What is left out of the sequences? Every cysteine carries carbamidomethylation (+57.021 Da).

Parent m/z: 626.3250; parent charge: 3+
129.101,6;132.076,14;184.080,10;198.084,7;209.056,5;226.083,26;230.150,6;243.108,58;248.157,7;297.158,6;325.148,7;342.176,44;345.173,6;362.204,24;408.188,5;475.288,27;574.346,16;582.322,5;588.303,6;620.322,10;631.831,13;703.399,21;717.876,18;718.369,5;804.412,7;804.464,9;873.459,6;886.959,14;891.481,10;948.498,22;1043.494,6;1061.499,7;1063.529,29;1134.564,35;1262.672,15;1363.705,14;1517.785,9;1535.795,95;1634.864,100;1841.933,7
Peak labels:
248.16: y2 +TK
362.20: y3 +N
475.29: y4 +I
703.40: y6 +EV
891.48: y8 +ST
948.50: y9 +G
1063.53: y10 +D
1134.56: y11 +A
1262.67: y12 +K
631.83: y12^2
1363.71: y13 +T
717.88: y14^2 +A
1535.80: y15 +T
1634.86: y16 +V
243.11: b2 +NQ
342.18: b3 +V
129.10: y1-18
230.15: y2-18
345.17: y3-17
873.46: y8-18
1517.79: y15-18
226.08: b2-17
325.15: b3-17
620.32: precursor-18^3
Top hit: NQVTATKADGSTEVINTK, probability 99%
Formula: C77H133N23O31
Calculated mass: 1875.9538 Da
Share of listed intensity explained: 82%
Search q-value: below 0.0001

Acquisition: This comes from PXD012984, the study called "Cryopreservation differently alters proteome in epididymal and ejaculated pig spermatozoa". Biological source: Sus scrofa domesticus. The study compares the proteome of fresh and frozen-thawed boar spermatozoa taken from the cauda epididymis and from the ejaculate of the same boars, which differ in how well they survive freezing. Four sperm sources (fresh and frozen-thawed, epididymal and ejaculated) were quantified by SWATH with three technical replicates each. The sample: material: spermatozoa. For digestion, trypsin was used. Recorded on TripleTOF 5600.